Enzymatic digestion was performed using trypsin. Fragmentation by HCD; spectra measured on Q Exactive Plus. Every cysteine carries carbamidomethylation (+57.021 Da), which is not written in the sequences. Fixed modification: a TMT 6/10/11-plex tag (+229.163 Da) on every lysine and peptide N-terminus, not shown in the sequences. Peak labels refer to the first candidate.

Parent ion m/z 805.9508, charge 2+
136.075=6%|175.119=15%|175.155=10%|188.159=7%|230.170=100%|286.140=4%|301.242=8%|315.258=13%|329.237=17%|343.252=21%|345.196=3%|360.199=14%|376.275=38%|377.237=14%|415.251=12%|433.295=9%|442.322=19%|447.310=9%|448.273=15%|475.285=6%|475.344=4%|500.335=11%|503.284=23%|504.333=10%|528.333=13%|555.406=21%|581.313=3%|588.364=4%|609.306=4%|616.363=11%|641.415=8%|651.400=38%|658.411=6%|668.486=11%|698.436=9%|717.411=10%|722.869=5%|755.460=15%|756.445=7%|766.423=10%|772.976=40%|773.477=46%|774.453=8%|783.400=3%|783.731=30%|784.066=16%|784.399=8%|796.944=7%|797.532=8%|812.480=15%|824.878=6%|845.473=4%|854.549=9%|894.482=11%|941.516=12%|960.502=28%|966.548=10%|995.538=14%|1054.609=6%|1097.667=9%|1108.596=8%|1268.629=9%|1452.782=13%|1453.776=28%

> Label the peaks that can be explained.
376.275: y1+ +K | 447.310: y2+ +A | 504.333: y3+ +G | 651.400: y4+ +F | 766.423: y5+ +D | 894.482: y7+ +GA | 995.538: y8+ +T | 1268.629: y10+ +CL | 343.252: b1+ +L | 503.284: b2+ +C | 616.363: b3+ +L | 717.411: b4+ +T | 845.473: b6+ +GA | 960.502: b7+ +D | 315.258: a1+ | 475.285: a2+ | 588.364: a3+ | 796.944: prec-H2O++ | 230.170: tag ion

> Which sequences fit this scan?
LCLTGADFGAK (confidence 0.99)

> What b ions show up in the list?
b1, b2, b3, b4, b6 and b7.

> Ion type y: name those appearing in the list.
y1, y2, y3, y4, y5, y7, y8 and y10.